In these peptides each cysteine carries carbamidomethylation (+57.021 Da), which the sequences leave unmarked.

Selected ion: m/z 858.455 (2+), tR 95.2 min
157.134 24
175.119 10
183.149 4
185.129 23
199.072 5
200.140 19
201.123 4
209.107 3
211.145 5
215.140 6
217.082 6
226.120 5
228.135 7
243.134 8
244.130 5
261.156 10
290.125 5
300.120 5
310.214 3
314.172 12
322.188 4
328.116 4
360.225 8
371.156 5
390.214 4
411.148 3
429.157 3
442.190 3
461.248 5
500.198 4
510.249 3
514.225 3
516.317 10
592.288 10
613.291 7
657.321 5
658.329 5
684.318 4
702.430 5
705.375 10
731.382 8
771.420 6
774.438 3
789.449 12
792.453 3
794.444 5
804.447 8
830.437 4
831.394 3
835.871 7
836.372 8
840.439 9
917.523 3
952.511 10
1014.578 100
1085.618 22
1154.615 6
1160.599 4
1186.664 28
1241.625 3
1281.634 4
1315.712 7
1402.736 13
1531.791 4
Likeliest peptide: ALESETAPIVIMATNR (secure)
Modifications: none; Theoretical neutral mass: 1714.8924 Da; Cleavages seen: 13 of 15; Protein match: RuvB-like helicase (A0A8R2AI03); Protein positions: 314-329; Order not fixed by the main ion series: A1-L2, T14-N15
Matched peaks: 157.134 -> a2; 175.119 -> y1; 183.149 -> internal PI-CO; 185.129 -> b2; 199.072 -> internal ES-H2O; 211.145 -> internal PI; 215.140 -> internal LE-CO; 217.082 -> internal ES; 243.134 -> internal LE; 310.214 -> internal PIV; 314.172 -> b3; 390.214 -> y3; 461.248 -> y4; 592.288 -> y5; 613.291 -> b6-H2O; 684.318 -> b7-H2O; 705.375 -> y6; 804.447 -> y7; 917.523 -> y8; 1014.578 -> y9; 1085.618 -> y10; 1186.664 -> y11; 1315.712 -> y12; 1402.736 -> y13; 1531.791 -> y14

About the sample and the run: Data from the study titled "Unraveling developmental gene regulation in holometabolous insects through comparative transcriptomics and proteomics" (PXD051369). The analysed material came from Bombyx mori. Sample conditions: material: whole animal; time: egg, freshly laid (white); stage: egg. Digestion enzyme: trypsin. Mass spectrometer: Orbitrap Exploris 480. Fragmentation method: HCD.